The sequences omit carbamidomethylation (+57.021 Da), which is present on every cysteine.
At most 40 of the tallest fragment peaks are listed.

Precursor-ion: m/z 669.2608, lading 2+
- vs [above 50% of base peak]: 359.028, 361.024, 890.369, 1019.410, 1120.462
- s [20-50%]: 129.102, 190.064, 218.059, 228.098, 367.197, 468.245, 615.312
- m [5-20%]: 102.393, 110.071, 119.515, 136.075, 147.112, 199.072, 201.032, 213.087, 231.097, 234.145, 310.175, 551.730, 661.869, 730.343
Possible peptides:
#1 GCTECDFTGYK	confident, 99%
Molecular formula: C55H80N14O21S2
Explained intensity: 64%
Bond coverage: 9 of 10
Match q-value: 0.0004
Observed mass: 1336.507 Da
Order not shown by the fragments: G1-C2
Matched peaks:
ion	m/z
y1-18	129.102
immonium Y	136.075
y1	147.112
a2	190.064
int. TE-18	213.087
b2	218.059
int. TE	231.097
y2	310.175
y3	367.197
y4	468.245
y9-18^2	551.730
y5	615.312
y6	730.343
y7	890.369
y8	1019.410
y9	1120.462

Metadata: Recorded for this sample: organism: microbial mat metagenome (Epsilon- and Gammaproteobacteria); material: filamentous microbial biofilm; setting: shallow-water marine gas vent, about 3 m depth; extract: total protein, Laemmli buffer and urea, in-gel trypsin digest; method: label-free nanoLC-MS/MS, C18, Q Exactive HF, data-dependent acquisition. Protease for the digest: trypsin.